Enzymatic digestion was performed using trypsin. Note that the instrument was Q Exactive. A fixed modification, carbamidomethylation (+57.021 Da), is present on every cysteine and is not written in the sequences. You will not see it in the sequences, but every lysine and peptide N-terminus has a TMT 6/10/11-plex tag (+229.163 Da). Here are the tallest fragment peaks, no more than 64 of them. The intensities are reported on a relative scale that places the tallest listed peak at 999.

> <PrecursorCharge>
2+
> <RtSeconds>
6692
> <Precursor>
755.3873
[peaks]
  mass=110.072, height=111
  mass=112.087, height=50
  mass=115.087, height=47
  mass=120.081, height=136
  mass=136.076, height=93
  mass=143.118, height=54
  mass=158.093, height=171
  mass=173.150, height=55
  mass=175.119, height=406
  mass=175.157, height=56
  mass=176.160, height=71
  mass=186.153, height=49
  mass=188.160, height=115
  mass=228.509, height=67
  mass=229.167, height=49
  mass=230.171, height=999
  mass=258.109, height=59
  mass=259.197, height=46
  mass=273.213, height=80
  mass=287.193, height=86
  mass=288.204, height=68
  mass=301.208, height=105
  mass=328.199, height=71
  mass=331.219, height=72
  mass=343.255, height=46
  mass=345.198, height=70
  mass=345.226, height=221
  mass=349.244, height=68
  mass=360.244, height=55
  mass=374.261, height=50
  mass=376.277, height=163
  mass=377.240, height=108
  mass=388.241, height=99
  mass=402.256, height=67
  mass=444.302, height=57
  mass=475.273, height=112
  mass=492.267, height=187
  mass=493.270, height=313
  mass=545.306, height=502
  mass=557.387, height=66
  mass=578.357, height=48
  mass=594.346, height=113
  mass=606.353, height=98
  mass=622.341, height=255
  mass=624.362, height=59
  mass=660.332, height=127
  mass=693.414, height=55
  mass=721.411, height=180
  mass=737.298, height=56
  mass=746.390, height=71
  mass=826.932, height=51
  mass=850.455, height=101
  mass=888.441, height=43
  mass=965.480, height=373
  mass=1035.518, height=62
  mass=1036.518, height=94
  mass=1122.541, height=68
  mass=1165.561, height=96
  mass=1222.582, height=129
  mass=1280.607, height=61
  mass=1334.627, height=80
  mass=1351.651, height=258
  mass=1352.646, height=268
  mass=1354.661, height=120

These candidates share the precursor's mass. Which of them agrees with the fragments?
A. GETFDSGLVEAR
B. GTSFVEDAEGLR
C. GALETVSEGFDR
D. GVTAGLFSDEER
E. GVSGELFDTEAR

The answer is B, GTSFVEDAEGLR. Matched b and y ion counts: 3 for A, 18 for B, 2 for C, 2 for D and 2 for E.

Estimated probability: 0.99
What each peak is: 112.087 is immonium R-NH3, 120.081 is immonium F, 158.093 is y(1)-NH3+, 175.119 is y(1)+, 230.171 is cleaved tag, 258.109 is AEG internal, 259.197 is a(1)+, 287.193 is b(1)+, 288.204 is y(2)+, 328.199 is y(3)-NH3+, 345.226 is y(3)+, 360.244 is a(2)+, 388.241 is b(2)+, 475.273 is b(3)+, 545.306 is y(5)+, 594.346 is a(4)+, 622.341 is b(4)+, 660.332 is y(6)+, 693.414 is a(5)+, 721.411 is b(5)+, 746.390 is precursor-H2O++, 850.455 is b(6)+, 888.441 is y(8)+, 965.480 is b(7)+, 1035.518 is y(9)+, 1036.518 is b(8)+, 1122.541 is y(10)+, 1165.561 is b(9)+, 1222.582 is b(10)+